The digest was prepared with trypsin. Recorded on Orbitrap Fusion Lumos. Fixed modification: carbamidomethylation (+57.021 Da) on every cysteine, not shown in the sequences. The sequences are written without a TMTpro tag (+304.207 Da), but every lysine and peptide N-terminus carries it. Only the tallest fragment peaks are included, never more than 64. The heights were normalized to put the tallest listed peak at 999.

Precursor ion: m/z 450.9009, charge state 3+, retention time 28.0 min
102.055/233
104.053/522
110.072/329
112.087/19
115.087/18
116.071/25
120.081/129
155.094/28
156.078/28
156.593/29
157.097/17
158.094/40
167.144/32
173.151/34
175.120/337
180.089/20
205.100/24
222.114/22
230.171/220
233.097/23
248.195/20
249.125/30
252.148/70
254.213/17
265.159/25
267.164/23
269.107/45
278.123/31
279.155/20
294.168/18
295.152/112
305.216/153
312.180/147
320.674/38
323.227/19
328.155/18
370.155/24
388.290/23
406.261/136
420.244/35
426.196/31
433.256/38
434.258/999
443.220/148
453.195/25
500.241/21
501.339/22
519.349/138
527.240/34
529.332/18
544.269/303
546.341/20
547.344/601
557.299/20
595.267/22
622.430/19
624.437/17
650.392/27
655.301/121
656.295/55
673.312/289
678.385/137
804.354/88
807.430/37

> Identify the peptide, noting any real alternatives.
1. ELMETMHR, 0.99

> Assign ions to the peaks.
[(175.120, "y1"), (312.180, "y2"), (156.593, "y2(2+)"), (443.220, "y3"), (222.114, "y3(2+)"), (544.269, "y4"), (673.312, "y5"), (804.354, "y6"), (434.258, "b1"), (547.344, "b2"), (678.385, "b3"), (807.430, "b4"), (158.094, "y1-NH3"), (294.168, "y2-H2O"), (295.152, "y2-NH3"), (426.196, "y3-NH3"), (527.240, "y4-NH3"), (655.301, "y5-H2O"), (328.155, "y5-H2O(2+)"), (529.332, "b2-H2O"), (406.261, "a1"), (519.349, "a2"), (650.392, "a3"), (205.100, "int TM-CO"), (233.097, "int TM"), (269.107, "int MH"), (370.155, "int TMH"), (102.055, "imm E"), (104.053, "imm M"), (110.072, "imm H"), (112.087, "imm R-NH3"), (305.216, "tag ion")]

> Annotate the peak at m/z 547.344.
m/z 547.344 is due to b2, that is, the first 2 residues (EL), charge 1+.

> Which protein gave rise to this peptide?
Vacuolar protein sorting-associated protein 28 homolog (Vps28, Q9D1C8), residues 159 to 166.

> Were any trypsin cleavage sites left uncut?
No missed sites.